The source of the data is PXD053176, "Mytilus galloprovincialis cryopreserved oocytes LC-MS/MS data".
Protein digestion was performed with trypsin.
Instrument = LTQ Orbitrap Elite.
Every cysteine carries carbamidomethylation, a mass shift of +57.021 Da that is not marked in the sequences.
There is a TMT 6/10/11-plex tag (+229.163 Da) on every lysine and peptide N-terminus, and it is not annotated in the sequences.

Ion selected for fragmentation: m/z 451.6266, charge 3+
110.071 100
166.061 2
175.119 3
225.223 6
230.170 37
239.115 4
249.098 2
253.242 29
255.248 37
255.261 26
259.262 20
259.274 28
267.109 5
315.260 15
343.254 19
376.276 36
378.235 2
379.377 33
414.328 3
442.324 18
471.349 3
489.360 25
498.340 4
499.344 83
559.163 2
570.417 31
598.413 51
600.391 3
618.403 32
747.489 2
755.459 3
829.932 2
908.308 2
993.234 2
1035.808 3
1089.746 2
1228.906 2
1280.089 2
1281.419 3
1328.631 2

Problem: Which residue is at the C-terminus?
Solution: The residue is lysine (K).

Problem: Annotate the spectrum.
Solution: 110.071 -> immonium H, 499.344 -> b3, 598.413 -> b4, 230.170 -> cleaved tag, 376.276 -> y1, 618.403 -> y3, 570.417 -> a4, 489.360 -> y2, 343.254 -> b1, 442.324 -> b2, 315.260 -> a1, 267.109 -> internal HE, 239.115 -> internal HE-CO, 755.459 -> y4, 600.391 -> y3-H2O, 414.328 -> a2, 471.349 -> a3, 249.098 -> internal HE-H2O, 378.235 -> y4^2

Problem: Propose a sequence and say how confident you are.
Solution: IVGVHEIK
Match confidence: 99%

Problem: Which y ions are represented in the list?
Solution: y1, y2, y3 and y4.

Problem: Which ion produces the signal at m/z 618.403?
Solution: At m/z 618.403: y3, corresponding to the last 3 residues (EIK), charge 1+.

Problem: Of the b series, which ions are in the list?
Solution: b1, b2, b3 and b4.

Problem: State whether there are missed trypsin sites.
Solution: Count: 0.